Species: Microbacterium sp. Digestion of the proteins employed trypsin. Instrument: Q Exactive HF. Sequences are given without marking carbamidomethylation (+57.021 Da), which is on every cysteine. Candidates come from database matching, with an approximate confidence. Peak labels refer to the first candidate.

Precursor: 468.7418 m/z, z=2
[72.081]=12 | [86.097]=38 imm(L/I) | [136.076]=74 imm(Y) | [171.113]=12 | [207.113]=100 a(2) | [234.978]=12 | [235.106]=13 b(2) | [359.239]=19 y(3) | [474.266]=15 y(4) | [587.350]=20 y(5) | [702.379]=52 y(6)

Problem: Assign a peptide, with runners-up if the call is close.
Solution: AYDLDLAR (99%)

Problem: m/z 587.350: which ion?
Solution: Peak m/z 587.350 -> y(5): the last 5 residues (LDLAR), charge 1+.

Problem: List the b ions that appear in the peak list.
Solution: b2.